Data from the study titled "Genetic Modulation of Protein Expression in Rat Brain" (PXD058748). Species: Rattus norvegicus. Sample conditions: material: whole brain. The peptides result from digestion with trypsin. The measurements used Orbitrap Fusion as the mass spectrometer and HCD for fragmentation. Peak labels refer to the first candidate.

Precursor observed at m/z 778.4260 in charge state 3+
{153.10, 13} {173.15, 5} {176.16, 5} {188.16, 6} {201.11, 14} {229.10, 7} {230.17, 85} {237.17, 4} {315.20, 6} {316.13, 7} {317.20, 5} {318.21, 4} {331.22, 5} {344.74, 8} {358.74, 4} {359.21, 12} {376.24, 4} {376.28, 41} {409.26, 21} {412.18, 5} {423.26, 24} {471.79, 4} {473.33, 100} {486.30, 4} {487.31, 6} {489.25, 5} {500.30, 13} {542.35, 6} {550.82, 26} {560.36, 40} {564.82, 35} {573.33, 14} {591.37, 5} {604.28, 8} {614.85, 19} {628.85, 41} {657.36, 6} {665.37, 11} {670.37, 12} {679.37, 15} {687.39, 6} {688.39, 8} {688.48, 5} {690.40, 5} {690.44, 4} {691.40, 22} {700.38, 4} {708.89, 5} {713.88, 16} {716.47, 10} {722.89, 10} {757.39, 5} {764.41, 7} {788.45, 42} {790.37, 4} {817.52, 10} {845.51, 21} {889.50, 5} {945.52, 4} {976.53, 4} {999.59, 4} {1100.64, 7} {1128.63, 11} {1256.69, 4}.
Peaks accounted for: 376.28 y1 | 473.33 y2 | 237.17 y2++ | 560.36 y3 | 691.40 y4 | 788.45 y5 | 889.50 y6 | 976.53 y7 | 359.21 b1 | 716.47 b2 | 358.74 b2++ | 845.51 b3 | 423.26 b3++ | 471.79 b4++ | 999.59 b5 | 500.30 b5++ | 1128.63 b6 | 564.82 b6++ | 1256.69 b7 | 628.85 b7++ | 679.37 b8++ | 722.89 b9++ | 542.35 y3-H2O | 670.37 b8-H2O++ | 713.88 b9-H2O++ | 764.41 b10-H2O++ | 331.22 a1 | 688.48 a2 | 817.52 a3 | 1100.64 a6 | 201.11 internal PM-CO | 229.10 internal PM | 316.13 internal PMS | 412.18 internal PGEQ | 487.31 internal K(tmt)E | 230.17 intact tag
Proposed peptides:
- (tmt)-EK(tmt)EPGEQTSTPMSPK(tmt), 99%
Modifications: a TMT 6/10/11-plex tag on the N-terminus, a TMT 6/10/11-plex tag on K2 and a TMT 6/10/11-plex tag on K15
Molecular formula: C92[13C]12H172N21[15N]3O33S
Calculated mass: 2332.2553 Da
Precursor error: +0.4 ppm
Cleavages seen: 14 of 14
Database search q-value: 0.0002
From protein: Huntingtin (Htt, P51111)
Location: 1158-1172
Protein's organism: Rattus norvegicus
Residues the ladder does not order: none